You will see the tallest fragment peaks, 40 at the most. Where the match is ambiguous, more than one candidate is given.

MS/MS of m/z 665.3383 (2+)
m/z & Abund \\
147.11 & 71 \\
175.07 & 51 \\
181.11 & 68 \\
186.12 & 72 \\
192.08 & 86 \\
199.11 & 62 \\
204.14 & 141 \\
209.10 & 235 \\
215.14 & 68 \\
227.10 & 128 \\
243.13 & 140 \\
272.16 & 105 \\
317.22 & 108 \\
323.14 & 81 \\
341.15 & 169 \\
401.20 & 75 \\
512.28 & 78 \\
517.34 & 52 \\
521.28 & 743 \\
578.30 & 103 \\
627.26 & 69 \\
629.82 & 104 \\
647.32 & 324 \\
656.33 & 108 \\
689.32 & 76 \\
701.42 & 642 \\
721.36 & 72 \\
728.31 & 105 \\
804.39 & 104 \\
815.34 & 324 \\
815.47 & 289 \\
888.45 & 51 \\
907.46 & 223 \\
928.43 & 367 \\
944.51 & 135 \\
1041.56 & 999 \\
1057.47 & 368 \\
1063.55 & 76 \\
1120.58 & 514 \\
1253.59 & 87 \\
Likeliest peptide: SSNPENPSSILGK
Probability correct: 0.99
Mods: none | Chemical formula: C55H92N16O22 | Monoisotopic mass: 1328.6572 Da | Precursor mass error: +3.6 ppm | Bond coverage: 9 of 12 | Measured neutral mass: 1328.662 Da
Ions assigned: {"y1": 147.11, "b2": 175.07, "y2-H2O": 186.12, "internal-PE-CO": 199.11, "y2": 204.14, "internal-PE": 227.10, "y3": 317.22, "internal-NPE": 341.15, "y10-H2O^2": 512.28, "y5": 517.34, "y10^2": 521.28, "y11^2": 578.30, "precursor-H2O^2": 656.33, "y7": 701.42, "y8": 815.47, "y9": 944.51, "y10": 1041.56}

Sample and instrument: The sample derives from Arabidopsis thaliana. The sample: material: cell suspension culture; extract: GSrhino affinity purification, on-bead digest. The proteins were cleaved with trypsin. The mass spectrometer used for acquisition was Q Exactive.